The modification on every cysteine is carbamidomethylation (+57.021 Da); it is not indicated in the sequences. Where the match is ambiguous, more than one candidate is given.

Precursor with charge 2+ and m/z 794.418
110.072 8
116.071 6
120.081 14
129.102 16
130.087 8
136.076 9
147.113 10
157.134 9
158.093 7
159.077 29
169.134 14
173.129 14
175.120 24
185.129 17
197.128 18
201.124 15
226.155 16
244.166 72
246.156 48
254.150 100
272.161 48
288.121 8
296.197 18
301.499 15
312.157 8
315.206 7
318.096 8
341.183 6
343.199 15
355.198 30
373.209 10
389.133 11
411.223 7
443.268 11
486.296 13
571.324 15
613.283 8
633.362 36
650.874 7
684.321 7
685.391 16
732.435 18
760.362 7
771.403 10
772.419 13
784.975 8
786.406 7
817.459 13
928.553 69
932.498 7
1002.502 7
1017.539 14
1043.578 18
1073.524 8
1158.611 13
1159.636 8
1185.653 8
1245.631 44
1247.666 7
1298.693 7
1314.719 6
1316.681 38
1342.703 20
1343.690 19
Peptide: ASIASDDPVVFLEPK
ID confidence: 99%
Theoretical neutral mass: 1586.8192 Da
Bonds covered: 12 of 14
Species: Streptomyces peucetius
Measured neutral mass: 1586.821 Da
Ion assignments:
F immonium 120.081
y1-18 129.102
y1-17 130.087
y1 147.113
IA-28 internal 157.134
b2 159.077
PV-28 internal 169.134
SI-28 internal 173.129
IA internal 185.129
PV internal 197.128
SI internal 201.124
y2-18 226.155
y2 244.166
b3-18 254.150
b3 272.161
PVV internal 296.197
DPV internal 312.157
a4 315.206
SDD internal 318.096
b4 343.199
y3-18 355.198
y3 373.209
ASDD internal 389.133
DPVV internal 411.223
PVVF internal 443.268
y4 486.296
y5 633.362
PVVFLE internal 685.391
y6 732.435
y8 928.553
y9 1043.578
y10 1158.611
y11 1245.631
y12 1316.681

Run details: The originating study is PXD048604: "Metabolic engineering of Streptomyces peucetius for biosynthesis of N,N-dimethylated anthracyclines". Species of origin: Streptomyces peucetius subsp. caesius. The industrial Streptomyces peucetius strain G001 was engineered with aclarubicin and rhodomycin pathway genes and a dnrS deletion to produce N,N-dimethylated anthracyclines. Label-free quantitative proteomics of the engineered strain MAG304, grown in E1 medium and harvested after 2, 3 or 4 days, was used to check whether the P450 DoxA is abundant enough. Enzymatic digestion was performed using trypsin. Data were collected with HCD fragmentation on Q Exactive HF.